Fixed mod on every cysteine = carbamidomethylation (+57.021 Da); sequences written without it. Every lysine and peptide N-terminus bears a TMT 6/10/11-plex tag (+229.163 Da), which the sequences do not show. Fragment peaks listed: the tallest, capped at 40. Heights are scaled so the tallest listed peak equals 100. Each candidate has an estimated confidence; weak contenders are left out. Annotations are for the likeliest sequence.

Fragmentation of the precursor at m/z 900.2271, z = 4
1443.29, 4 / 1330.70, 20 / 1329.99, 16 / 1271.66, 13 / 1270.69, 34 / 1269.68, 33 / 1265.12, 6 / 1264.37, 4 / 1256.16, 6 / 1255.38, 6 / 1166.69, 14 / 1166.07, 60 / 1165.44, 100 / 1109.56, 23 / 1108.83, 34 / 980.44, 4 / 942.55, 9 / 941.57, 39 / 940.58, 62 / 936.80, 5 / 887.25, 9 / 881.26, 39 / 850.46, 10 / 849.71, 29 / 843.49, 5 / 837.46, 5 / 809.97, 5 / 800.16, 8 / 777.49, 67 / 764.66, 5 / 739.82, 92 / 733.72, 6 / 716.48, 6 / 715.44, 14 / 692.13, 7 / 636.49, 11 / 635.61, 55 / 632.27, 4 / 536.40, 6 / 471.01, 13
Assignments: y4 = 715.44 | y5 +Q = 843.49 | y6 +P = 940.58 | y6^2+ = 471.01 | y9 +PTM = 1269.68 | y9^2+ = 635.61 | y10^2+ +I = 692.13 | b9^2+ = 764.66 | b10^2+ +A = 800.16 | b11^2+ +V = 849.71 | b13^2+ +SS = 936.80 | b14^2+ +S = 980.44 | b16^2+ +QE = 1108.83 | b17^2+ +I = 1165.44 | b20^2+ +PTM = 1329.99 | y6 iso1 = 941.57
Ranking: {"KEEPEPETEAVSSSQEIPTMPQPIEK": "99%"}
Mods: only the fixed ones
Formula: C148[13C]12H260N33[15N]3O54S
Precursor mass error: +1.5 ppm
Share of listed intensity explained: 48%
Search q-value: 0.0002
From protein: Zinc finger MYND domain-containing protein 11 (ZMYND11, Q15326)
Order not shown by the fragments: K1-E9, Q15-E16, P18-M20, P23-K26

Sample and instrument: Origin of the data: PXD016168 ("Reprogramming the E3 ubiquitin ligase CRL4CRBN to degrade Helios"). The sample originates from Homo sapiens. Conditions of this sample: run type: fraction series; strain: Jurkat; material: cells; health: T-cell acute lymphoblastic leukemia cell line; time: 4 hours; tmt channels: vehicle (DMSO) x3, ALV1 1 µM, ALV2 1 µM; fraction: 1. Protease for the digest: trypsin. The instrument was Orbitrap Fusion Lumos, and the fragmentation method was CID. Low-resolution MS/MS; allow 0.5 m/z on fragment masses.